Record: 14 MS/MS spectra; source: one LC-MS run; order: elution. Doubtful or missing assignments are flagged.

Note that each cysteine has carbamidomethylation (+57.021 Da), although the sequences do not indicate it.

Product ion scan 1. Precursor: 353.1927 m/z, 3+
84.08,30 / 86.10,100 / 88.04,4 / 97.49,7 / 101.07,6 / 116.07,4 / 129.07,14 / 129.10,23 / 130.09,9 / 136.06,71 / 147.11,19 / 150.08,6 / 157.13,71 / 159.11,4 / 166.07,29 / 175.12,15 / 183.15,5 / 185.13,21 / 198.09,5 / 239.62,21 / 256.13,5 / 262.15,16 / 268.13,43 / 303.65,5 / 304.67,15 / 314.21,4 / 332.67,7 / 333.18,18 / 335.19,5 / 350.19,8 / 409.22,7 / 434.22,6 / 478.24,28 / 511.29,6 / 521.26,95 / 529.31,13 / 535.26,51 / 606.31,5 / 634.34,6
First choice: SKVHAGTMAR (prob. 0.80); or another sequence or form (prob. 0.20)
Assigned peaks:
84.08,imm(K-NH3)
175.12,y1
239.62,y4++
262.15,b5++
268.13,y5++
303.65,y6++
332.67,b7-NH3++
478.24,y4
535.26,y5

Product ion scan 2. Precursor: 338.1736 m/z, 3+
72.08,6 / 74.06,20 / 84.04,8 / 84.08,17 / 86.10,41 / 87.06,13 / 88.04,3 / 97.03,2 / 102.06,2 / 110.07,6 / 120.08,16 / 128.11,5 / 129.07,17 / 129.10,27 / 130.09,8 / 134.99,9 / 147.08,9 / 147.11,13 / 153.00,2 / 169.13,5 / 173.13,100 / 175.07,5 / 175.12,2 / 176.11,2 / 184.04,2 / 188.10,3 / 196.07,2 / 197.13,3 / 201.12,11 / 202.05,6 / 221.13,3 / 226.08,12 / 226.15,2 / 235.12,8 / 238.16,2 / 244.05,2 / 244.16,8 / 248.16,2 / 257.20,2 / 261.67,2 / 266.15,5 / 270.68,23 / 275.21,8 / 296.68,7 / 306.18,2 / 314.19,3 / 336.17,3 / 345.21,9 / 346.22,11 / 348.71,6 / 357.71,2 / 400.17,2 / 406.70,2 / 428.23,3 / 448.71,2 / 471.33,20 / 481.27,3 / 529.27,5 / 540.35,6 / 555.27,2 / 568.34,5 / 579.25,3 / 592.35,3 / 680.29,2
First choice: SLSSS[+79.9663]PVKK (prob. 0.90)
Assigned peaks:
72.08,imm(V)
74.06,y1++
84.08,imm(K-NH3)
86.10,imm(L/I)
129.10,y1-H2O
130.09,y1-NH3
147.08,int SS-CO
147.11,y1
169.13,int PV-CO
173.13,a2
175.07,int SS
197.13,int PV
201.12,b2
257.20,y2-H2O
270.68,y5-H3PO4++
275.21,y2
314.19,y6-H3PO4++
357.71,y7-H3PO4++
406.70,y7++
471.33,y4
540.35,y5-H3PO4

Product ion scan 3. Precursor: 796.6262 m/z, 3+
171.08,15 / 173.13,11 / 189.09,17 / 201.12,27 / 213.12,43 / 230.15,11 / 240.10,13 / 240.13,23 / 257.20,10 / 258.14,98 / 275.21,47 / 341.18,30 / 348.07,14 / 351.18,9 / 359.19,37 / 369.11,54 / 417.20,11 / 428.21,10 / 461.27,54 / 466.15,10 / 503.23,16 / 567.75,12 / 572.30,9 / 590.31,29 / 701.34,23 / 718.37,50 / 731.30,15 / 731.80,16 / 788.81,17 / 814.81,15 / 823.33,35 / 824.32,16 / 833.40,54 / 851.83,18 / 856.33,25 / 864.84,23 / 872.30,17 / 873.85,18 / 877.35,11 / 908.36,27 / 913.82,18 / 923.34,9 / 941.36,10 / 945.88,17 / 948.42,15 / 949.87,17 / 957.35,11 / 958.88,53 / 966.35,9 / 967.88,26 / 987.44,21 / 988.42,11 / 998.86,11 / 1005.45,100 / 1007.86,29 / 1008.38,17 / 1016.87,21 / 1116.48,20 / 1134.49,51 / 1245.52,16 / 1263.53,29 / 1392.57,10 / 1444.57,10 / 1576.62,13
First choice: TGVTSTS[+79.9663]DS[+79.9663]EEEGDDQEGEKK (prob. 0.85); or TGVTST[+79.9663]SDS[+79.9663]EEEGDDQEGEKK (prob. 0.10); or TGVTS[+79.9663]TSDS[+79.9663]EEEGDDQEGEKK (prob. 0.05)
Localization is not certain.
Assigned peaks (first sequence):
171.08,int TS-H2O
173.13,int VT-CO
189.09,int TS
201.12,int VT
230.15,a3
240.13,b3-H2O
257.20,y2-H2O
258.14,b3
275.21,y2
341.18,b4-H2O
351.18,y6-NH3++
359.19,b4
417.20,y7++
428.21,b5-H2O
461.27,y4
503.23,y9++
567.75,y10++
572.30,y5-H2O
590.31,y5
701.34,y6-NH3
718.37,y6
731.30,y13-H3PO4++
731.80,y13-H3PO4++ iso1
788.81,y14-H3PO4++
833.40,y7
872.30,y15-H3PO4++
948.42,y8
966.35,y17-H3PO4++
987.44,y9-H2O
988.42,y9-NH3
1005.45,y9
1016.87,y18-H3PO4++
1116.48,y10-H2O
1134.49,y10
1245.52,y11-H2O
1263.53,y11
1392.57,y12
1576.62,y14-H3PO4

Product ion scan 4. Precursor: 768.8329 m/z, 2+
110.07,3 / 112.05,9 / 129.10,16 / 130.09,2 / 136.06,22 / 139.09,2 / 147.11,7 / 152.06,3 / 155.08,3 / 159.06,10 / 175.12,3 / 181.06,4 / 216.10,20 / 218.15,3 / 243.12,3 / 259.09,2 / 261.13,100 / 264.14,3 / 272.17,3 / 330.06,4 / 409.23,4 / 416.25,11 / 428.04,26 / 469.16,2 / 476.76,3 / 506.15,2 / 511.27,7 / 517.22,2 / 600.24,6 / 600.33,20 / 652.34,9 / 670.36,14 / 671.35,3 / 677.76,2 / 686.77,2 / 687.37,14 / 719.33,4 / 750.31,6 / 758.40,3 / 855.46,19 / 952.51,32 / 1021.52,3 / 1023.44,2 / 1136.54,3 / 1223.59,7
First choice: SQSDS[+79.9663]PPASPSPTAK (prob. 0.99)
Assigned peaks:
129.10,y1-H2O
130.09,y1-NH3
147.11,y1
216.10,b2
218.15,y2
416.25,y4
476.76,y10++
511.27,y11-H3PO4++
600.33,y6
687.37,y7
758.40,y8
855.46,y9
952.51,y10
1021.52,y11-H3PO4
1023.44,b11-H3PO4
1223.59,y13-H3PO4

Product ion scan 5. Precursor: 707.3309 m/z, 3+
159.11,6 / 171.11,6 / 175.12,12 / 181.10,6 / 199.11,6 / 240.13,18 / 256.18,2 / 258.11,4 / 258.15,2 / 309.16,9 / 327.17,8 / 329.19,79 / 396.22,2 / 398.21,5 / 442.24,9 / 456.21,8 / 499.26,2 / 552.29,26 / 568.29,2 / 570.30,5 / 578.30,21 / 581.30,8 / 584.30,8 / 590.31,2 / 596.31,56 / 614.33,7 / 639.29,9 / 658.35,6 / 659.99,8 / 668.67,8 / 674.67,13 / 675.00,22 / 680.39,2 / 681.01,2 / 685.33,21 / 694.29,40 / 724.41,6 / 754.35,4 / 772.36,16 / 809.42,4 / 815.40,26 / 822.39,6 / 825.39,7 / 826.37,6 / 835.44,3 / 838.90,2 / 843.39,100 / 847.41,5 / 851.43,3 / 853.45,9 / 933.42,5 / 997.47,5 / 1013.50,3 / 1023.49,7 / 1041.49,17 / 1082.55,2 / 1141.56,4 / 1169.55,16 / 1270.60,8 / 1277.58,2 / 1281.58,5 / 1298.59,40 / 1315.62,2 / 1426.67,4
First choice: RVGEQDSAPTQEKPTS[+79.9663]PGR (prob. 0.98)
Assigned peaks:
171.11,int PT-CO
175.12,y1
181.10,int PT-H2O
199.11,int PT
240.13,int EK-H2O
256.18,b2
258.11,int EQ
258.15,int EK
309.16,int PTQ-H2O
327.17,int PTQ
329.19,y3
398.21,y4-H3PO4
442.24,b4
456.21,int PTQE
499.26,y5-H3PO4
552.29,b5-H2O
570.30,b5
584.30,int PTQEK
590.31,y11-H3PO4++
596.31,y6-H3PO4
639.29,y11++
674.67,precursor-H3PO4+++
675.00,precursor-H3PO4+++ iso1
685.33,b6
694.29,y6
724.41,y7-H3PO4
754.35,b7-H2O
772.36,b7
815.40,a8
822.39,y7
825.39,b8-H2O
826.37,b8-NH3
843.39,b8
847.41,b16-H3PO4++
853.45,y8-H3PO4
933.42,y8-H2O
1013.50,a10
1023.49,b10-H2O
1041.49,b10
1082.55,y10-H3PO4
1141.56,a11
1169.55,b11
1270.60,a12
1277.58,y11
1298.59,b12

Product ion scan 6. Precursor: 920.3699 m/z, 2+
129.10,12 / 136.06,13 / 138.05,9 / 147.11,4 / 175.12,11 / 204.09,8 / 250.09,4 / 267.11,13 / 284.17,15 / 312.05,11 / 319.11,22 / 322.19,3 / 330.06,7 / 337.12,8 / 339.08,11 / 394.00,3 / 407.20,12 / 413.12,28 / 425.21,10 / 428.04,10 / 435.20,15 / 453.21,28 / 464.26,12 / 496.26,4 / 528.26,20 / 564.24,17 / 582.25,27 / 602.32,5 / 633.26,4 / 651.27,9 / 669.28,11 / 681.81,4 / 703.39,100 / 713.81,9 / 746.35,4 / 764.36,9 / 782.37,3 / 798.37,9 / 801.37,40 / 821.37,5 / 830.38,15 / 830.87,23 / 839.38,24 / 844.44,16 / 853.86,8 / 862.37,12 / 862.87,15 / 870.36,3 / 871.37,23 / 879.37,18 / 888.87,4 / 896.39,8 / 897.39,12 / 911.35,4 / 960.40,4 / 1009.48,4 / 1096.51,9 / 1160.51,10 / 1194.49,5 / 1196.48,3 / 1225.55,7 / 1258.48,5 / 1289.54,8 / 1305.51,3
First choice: ESVHESIDTM[+15.9949]S[+79.9663]PM[+15.9949]HK (prob. 0.98)
Assigned peaks:
129.10,y1-H2O
147.11,y1
284.17,y2
425.21,a4
435.20,b4-H2O
453.21,b4
464.26,y4-CH4SO
528.26,y4
564.24,b5-H2O
582.25,b5
651.27,b6-H2O
669.28,b6
713.81,y12-H3PO4++
764.36,b7-H2O
782.37,b7
871.37,precursor-H3PO4++
897.39,b8
911.35,precursor-H2O++
960.40,y8-H3PO4
1160.51,y10-H3PO4
1194.49,y10-CH4SO
1258.48,y10
1289.54,y11-H3PO4

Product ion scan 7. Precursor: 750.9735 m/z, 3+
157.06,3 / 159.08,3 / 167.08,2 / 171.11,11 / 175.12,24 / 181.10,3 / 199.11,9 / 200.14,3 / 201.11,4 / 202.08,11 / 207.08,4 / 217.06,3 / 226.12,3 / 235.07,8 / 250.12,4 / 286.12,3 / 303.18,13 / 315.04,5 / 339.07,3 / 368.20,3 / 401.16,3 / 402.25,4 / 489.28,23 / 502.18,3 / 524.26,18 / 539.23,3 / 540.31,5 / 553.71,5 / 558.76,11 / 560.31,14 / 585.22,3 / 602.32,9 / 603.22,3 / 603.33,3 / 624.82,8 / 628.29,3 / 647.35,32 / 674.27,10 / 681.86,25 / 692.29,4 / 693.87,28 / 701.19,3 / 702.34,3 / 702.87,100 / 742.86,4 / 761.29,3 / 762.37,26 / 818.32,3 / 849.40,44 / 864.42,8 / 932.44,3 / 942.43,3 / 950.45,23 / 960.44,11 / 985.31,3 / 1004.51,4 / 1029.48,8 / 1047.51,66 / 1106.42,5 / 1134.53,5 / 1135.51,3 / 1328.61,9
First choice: M[+15.9949]S[+79.9663]PMGTASGSNSPTSDSASVQR (prob. 0.85); or M[+15.9949]SPMGT[+79.9663]ASGSNSPTSDSASVQR (prob. 0.10)
Localization is not certain.
Assigned peaks (first sequence):
159.08,int GT
171.11,int PT-CO
175.12,y1
181.10,int PT-H2O
199.11,int PT
202.08,int SN
217.06,b2-H3PO4
286.12,int PMG
303.18,y2
315.04,b2
401.16,int PTSD
402.25,y3
489.28,y4
502.18,b5-H3PO4
524.26,y10++
558.76,y11-H2O++
560.31,y5
603.22,b6-H3PO4
647.35,y6
674.27,b7-H3PO4
701.19,b6
761.29,b8-H3PO4
762.37,y7
818.32,b9-H3PO4
849.40,y8
932.44,y9-H2O
950.45,y9
985.31,b10-H2O
1047.51,y10
1106.42,b12-H3PO4
1134.53,y11

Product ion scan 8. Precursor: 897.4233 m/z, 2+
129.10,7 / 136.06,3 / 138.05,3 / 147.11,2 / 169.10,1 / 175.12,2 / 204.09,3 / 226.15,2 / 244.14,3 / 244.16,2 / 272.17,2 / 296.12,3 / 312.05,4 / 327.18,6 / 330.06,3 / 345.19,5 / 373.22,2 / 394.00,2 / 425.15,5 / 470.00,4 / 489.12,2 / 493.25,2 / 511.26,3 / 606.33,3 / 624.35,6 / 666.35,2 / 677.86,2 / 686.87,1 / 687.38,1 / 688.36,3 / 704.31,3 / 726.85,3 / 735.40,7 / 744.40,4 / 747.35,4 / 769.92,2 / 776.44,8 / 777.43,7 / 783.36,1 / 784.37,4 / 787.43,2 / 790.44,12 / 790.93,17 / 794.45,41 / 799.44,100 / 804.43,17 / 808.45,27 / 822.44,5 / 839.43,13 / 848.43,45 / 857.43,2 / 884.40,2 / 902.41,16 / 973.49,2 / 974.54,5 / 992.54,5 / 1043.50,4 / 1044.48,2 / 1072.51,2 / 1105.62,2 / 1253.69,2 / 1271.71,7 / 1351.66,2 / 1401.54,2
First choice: SRT[+79.9663]PSLPT[+79.9663]PPAREPK (prob. 0.60); or S[+79.9663]RTPSLPT[+79.9663]PPAREPK (prob. 0.35)
Localization is not certain.
Assigned peaks (first sequence):
129.10,y1-H2O
147.11,y1
226.15,y2-H2O
244.14,b2
244.16,y2
327.18,b3-H3PO4
425.15,b3
511.26,b5-H3PO4
624.35,b6-H3PO4
704.31,b6-H2O
726.85,b13-H3PO4++
776.44,y7-H2O
794.45,y7
848.43,precursor-H3PO4++
902.41,b8-H3PO4
974.54,y9-H3PO4
1072.51,y9
1271.71,y12-H3PO4
1351.66,y12-H2O

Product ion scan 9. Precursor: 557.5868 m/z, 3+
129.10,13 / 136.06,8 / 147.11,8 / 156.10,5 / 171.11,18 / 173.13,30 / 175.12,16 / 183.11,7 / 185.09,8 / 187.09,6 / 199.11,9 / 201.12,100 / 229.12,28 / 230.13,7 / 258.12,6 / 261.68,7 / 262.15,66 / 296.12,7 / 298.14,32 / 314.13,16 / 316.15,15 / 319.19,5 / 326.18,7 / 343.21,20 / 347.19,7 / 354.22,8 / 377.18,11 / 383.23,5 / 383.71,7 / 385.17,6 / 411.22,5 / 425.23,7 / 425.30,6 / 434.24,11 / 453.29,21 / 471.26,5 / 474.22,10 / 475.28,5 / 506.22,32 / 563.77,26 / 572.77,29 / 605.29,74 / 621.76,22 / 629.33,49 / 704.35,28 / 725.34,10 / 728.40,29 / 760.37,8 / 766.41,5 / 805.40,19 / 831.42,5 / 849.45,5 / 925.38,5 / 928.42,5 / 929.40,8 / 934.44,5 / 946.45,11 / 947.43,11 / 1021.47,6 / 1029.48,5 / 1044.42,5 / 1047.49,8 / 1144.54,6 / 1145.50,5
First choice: DLSIPTDASS[+79.9663]EKAEK (prob. 0.50); or DLSIPTDAS[+79.9663]SEKAEK (prob. 0.50)
Localization is not certain.
Assigned peaks (first sequence):
129.10,y1-H2O
147.11,y1
201.12,a2
229.12,b2
296.12,int PTD-H2O
298.14,b3-H2O
314.13,int PTD
316.15,b3
347.19,y3
385.17,int PTDA
411.22,b4-H2O
475.28,y4
572.77,y11-H3PO4++
621.76,y11++
760.37,y7-H3PO4
831.42,y8-H3PO4
929.40,y8
946.45,y9-H3PO4
1044.42,y9
1047.49,y10-H3PO4
1144.54,y11-H3PO4

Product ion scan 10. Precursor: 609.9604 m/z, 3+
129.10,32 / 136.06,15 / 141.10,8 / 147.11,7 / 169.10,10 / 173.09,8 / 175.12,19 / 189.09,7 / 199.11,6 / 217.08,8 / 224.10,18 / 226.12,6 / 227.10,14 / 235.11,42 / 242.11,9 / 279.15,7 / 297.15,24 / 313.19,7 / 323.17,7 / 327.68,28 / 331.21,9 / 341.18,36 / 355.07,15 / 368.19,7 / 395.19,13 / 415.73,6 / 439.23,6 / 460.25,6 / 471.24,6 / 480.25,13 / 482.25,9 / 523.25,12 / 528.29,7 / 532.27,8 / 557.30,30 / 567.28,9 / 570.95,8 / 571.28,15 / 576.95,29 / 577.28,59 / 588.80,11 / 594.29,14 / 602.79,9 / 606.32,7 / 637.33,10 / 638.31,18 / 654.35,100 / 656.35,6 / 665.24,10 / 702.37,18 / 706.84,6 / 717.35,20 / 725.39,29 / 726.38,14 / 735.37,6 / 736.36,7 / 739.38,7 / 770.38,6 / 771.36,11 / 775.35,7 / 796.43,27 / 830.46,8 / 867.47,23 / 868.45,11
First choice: ATS[+79.9663]VPEPAQAAAPPEVGR (prob. 0.95)
Assigned peaks:
173.09,b2
175.12,y1
242.11,b3-H3PO4
279.15,y5++
297.15,int PAQ
327.68,y6++
331.21,y3
341.18,b4-H3PO4
368.19,int PAQA
395.19,int PEPA
439.23,int PAQAA
460.25,y4
523.25,int PEPAQ
557.30,y5
567.28,b6-H3PO4
594.29,int PEPAQA
637.33,y6-NH3
638.31,y13-NH3++
654.35,y6
725.39,y7
735.37,b8-H3PO4
796.43,y8
867.47,y9

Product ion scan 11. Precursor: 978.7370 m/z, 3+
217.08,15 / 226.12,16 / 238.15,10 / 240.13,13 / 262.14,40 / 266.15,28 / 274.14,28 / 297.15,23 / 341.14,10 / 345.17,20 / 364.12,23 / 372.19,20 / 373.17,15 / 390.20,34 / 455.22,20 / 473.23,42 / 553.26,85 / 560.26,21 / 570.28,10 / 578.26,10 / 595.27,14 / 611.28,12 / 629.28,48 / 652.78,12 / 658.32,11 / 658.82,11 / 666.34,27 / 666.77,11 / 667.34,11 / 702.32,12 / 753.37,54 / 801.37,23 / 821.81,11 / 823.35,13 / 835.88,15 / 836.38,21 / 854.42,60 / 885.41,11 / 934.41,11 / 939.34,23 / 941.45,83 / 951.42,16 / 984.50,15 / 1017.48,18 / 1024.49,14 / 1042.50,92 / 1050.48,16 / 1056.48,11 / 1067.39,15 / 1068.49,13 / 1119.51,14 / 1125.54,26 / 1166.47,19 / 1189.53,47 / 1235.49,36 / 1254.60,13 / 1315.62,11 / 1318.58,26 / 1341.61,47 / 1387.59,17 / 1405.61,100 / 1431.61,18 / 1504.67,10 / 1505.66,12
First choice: SEKQSS[+79.9663]PDQVS[+79.9663]PVSEM[+15.9949]TSTSLYQDK (prob. 0.98)
Assigned peaks:
217.08,b2
262.14,y2
341.14,int PDQ
345.17,b3
364.12,int VS[+79.9663]P
372.19,y3-H2O
373.17,y3-NH3
390.20,y3
455.22,b4-H2O
473.23,b4
553.26,y4
560.26,b5
595.27,y10++
629.28,b6-H3PO4
666.34,y5
666.77,b12-H3PO4++
753.37,y6
801.37,y14++
835.88,y15-H3PO4++
836.38,y15-H3PO4++ iso1
854.42,y7
885.41,y16-H3PO4++
934.41,y16++
939.34,b8
941.45,y8
1024.49,y9-H2O
1042.50,y9
1067.39,b9
1068.49,b10-H3PO4
1125.54,y10-CH4SO
1166.47,b10
1189.53,y10
1235.49,b11-H3PO4
1318.58,y11
1341.61,y12-CH4SO
1387.59,y12-H2O
1405.61,y12
1431.61,b13-H3PO4
1504.67,y13

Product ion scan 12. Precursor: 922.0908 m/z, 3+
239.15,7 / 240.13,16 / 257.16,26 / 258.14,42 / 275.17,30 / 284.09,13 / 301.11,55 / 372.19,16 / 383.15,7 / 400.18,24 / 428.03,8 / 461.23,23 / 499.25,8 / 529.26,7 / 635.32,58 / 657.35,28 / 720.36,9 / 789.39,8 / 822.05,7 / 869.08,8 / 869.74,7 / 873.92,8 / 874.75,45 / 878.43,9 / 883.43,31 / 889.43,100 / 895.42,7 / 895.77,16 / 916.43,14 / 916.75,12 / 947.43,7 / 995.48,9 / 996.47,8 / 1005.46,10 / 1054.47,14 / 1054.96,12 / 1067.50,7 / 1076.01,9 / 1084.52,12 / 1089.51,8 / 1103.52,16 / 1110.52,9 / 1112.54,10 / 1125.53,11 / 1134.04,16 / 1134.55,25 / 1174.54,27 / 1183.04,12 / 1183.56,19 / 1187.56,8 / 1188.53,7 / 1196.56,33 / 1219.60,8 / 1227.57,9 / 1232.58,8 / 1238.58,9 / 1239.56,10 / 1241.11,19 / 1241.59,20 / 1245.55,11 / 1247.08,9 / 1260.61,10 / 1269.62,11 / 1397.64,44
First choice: GQDVVQEWRETS[+79.9663]PTREEPVGEQK (prob. 0.75); or GQDVVQEWRET[+79.9663]SPTREEPVGEQK (prob. 0.15)
Localization is not certain.
Assigned peaks (first sequence):
257.16,y2-H2O
258.14,y2-NH3
275.17,y2
284.09,b3-NH3
301.11,b3
372.19,a4
383.15,b4-NH3
400.18,b4
461.23,y4
499.25,b5
635.32,y11++
657.35,y6
720.36,y13-H3PO4++
822.05,y20+++
889.43,precursor-H3PO4+++
916.43,precursor-NH3+++
1005.46,b17-H3PO4++
1084.52,y18-H3PO4++
1103.52,b19-H3PO4++
1134.04,y19-H3PO4++
1134.55,y19-H3PO4++ iso1
1174.54,y19-NH3++
1183.04,y19++
1196.56,b21-H3PO4++
1227.57,b10
1232.58,y20++
1241.11,y21-H3PO4++
1245.55,b21++
1269.62,y11
1397.64,b12-H3PO4

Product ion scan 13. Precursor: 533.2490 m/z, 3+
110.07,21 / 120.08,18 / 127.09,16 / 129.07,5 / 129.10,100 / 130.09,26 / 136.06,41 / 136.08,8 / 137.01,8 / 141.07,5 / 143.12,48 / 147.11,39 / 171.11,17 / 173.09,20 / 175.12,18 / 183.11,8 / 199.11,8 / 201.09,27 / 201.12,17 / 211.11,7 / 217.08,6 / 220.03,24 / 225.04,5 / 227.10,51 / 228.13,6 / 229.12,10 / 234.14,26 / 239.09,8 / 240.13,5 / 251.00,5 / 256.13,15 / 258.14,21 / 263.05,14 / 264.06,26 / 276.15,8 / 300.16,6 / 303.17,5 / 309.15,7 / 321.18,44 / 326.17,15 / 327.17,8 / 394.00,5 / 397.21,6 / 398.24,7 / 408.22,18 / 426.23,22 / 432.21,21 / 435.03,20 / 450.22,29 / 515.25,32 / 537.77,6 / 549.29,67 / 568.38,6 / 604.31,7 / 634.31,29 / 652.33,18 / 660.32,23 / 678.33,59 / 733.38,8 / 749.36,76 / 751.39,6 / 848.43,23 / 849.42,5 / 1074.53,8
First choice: GLSS[+79.9663]VPEVAEVESSK (prob. 0.80); or GLS[+79.9663]SVPEVAEVESSK (prob. 0.15)
Localization is not certain.
Assigned peaks (first sequence):
129.10,y1-H2O
130.09,y1-NH3
143.12,a2
147.11,y1
171.11,b2
173.09,int AE-CO
183.11,int LS-H2O
199.11,int PE-CO
201.09,int AE
201.12,int LS
211.11,int EV-H2O
217.08,int ES
227.10,int PE
229.12,int EV
234.14,y2
240.13,b3-H2O
258.14,b3
300.16,int EVA
303.17,y3-H2O
321.18,y3
326.17,int VPE
327.17,b4-H3PO4
397.21,int PEVA
426.23,b5-H3PO4
432.21,y4-H2O
450.22,y4
537.77,y10++
549.29,y5
652.33,b7-H3PO4
660.32,y6-H2O
678.33,y6
749.36,y7
751.39,b8-H3PO4
848.43,y8
1074.53,y10

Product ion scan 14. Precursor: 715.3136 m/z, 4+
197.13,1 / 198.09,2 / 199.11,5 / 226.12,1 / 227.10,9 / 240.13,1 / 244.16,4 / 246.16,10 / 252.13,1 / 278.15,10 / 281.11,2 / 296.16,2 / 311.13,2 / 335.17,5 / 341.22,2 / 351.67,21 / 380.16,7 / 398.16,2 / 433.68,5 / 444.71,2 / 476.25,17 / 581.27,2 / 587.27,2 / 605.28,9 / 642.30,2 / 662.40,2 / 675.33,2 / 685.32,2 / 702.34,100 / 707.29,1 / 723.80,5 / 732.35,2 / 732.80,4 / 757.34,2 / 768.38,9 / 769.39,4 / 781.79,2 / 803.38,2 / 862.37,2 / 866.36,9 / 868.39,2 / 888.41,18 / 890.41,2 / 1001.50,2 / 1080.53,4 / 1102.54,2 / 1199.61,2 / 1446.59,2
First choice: EAQS[+79.9663]PS[+79.9663]PPHPVSMGPPTLWPETEAR (prob. 0.50); or EAQS[+79.9663]PSPPHPVS[+79.9663]MGPPTLWPETEAR (prob. 0.20); or EAQSPS[+79.9663]PPHPVS[+79.9663]MGPPTLWPETEAR (prob. 0.20)
Localization is not certain.
Assigned peaks (first sequence):
197.13,int PV
199.11,int PT
227.10,int PE
246.16,y2
252.13,int GPP
278.15,int PPT-H2O
296.16,int PPT
311.13,b3-H2O
351.67,y6++
398.16,b4-H3PO4
444.71,y7++
476.25,y4
605.28,y5
685.32,y6-NH3
702.34,y6
732.80,b14-H3PO4++
781.79,b14++
888.41,y7
1001.50,y8
1102.54,y9
1199.61,y10

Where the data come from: Species in the dataset: Macaca mulatta and Rattus norvegicus. Sample details: material: dorsolateral prefrontal cortex; time: 15.5 years of age; age group: young; extract: heat-stable fraction, TiO2 phosphopeptide enrichment. The digest was prepared with trypsin. The mass spectrometer used for acquisition was Q Exactive.